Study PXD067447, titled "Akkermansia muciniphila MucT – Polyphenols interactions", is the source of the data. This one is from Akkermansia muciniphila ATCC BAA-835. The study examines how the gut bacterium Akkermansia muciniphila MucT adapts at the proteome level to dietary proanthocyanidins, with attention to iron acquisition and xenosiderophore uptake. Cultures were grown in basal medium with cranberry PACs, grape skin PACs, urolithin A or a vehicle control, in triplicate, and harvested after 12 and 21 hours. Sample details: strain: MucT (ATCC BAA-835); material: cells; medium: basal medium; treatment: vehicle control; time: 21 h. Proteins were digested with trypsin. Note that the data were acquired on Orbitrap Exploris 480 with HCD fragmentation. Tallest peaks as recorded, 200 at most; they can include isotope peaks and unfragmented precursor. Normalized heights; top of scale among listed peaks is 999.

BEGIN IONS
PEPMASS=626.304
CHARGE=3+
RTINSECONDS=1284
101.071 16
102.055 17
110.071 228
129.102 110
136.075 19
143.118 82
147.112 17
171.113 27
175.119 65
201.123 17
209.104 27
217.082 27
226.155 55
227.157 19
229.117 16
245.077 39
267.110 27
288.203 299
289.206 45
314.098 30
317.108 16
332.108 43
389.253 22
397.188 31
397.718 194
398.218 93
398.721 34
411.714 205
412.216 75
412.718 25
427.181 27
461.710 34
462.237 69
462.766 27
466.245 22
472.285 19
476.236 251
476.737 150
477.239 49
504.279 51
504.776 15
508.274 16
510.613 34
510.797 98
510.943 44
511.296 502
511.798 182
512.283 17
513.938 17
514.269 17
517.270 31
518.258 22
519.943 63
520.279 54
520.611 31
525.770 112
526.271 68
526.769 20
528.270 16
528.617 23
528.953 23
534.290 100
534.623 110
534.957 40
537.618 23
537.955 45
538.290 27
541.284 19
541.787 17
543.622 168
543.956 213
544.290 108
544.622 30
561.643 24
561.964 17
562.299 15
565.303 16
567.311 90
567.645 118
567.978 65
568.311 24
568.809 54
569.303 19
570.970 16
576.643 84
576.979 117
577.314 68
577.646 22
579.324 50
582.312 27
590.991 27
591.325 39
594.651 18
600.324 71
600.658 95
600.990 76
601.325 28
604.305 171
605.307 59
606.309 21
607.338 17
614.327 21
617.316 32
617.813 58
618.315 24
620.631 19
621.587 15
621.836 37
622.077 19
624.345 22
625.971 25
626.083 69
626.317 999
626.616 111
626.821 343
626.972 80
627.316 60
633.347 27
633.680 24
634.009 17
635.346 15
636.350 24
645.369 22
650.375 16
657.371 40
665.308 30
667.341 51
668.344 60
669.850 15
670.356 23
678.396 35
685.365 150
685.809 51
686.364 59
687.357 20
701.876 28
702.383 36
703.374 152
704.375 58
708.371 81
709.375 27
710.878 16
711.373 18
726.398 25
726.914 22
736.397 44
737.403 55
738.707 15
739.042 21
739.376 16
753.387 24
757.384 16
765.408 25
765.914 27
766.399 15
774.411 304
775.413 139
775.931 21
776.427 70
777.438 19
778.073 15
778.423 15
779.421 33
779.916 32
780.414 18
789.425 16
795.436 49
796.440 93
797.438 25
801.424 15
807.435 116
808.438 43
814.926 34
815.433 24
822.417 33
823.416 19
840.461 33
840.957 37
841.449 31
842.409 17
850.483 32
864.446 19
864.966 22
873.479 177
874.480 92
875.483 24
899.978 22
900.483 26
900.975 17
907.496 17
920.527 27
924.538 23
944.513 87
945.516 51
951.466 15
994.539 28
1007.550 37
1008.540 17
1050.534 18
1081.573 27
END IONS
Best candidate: GRENAHQELGYDVFNK
Posterior probability: 85%
Next best: something else 15%
PTMs: none
Share of listed intensity explained: 7%
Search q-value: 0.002
Organism: Akkermansia muciniphila
Measured neutral mass: 1875.890 Da
Residues whose order the peaks leave open: G1-H6, G10-D12, V13-N15
Peak identities: imm. Q (101.071), imm. E (102.055), imm. H (110.071), y1-H2O (129.102), imm. Y (136.075), y1 (147.112), b7^2 (397.188), b8^2 (461.710), b9^2 (518.258), y5-H2O (604.305), y5-H2O isotope (605.307), y5-H2O 2nd isotope (606.309), prec-NH3^3 (620.631), b6 (665.308), b12^2 (685.809), y7 (842.409)
Likely interfering peptide: GIGRETAHEVIKEHAVAVSNDLR [z=4] - b2 (171.113), y1 (175.119), y2 (288.203), y4 (517.270), b6 (614.327), b7 (685.365), y6 (703.374), y7 (774.411), b8 (822.417), y8 (873.479), y9 (944.513), b9 (951.466), b10 (1050.534), y10 (1081.573)